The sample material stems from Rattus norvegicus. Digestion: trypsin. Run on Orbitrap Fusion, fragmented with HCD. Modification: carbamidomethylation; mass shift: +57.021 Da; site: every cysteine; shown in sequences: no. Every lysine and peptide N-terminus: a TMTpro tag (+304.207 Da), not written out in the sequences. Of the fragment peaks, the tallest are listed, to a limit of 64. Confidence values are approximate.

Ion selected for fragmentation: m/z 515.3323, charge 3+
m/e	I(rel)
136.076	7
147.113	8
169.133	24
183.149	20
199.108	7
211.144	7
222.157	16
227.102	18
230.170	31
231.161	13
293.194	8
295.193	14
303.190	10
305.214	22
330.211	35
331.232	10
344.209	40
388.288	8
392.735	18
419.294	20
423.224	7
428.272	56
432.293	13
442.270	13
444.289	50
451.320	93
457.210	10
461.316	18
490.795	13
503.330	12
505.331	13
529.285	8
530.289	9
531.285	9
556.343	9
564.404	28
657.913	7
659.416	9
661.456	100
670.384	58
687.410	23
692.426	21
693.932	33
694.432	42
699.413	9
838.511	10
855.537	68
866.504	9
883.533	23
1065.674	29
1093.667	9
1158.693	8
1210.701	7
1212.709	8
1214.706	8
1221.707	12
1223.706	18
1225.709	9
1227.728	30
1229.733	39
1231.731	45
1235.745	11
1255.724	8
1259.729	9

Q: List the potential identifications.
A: RPEPVPLK (almost certain)

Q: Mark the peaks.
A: y1 (451.320), y2 (564.404), y3 (661.456), y3^2 (331.232), b1 (461.316), b1^2 (231.161), b3 (687.410), b3^2 (344.209), b4^2 (392.735), b5 (883.533), b5^2 (442.270), b6^2 (490.795), b7 (1093.667), b3-17 (670.384), b5-17 (866.504), a3 (659.416), a5 (855.537), a7 (1065.674), int. PEPV (423.224), tag ion (305.214)

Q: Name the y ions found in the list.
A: y1, y2 and y3.

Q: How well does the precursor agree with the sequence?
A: The theoretical value, m/z 515.3320, yields a relative error of +0.5 ppm.

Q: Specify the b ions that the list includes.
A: b1, b3, b4, b5, b6 and b7.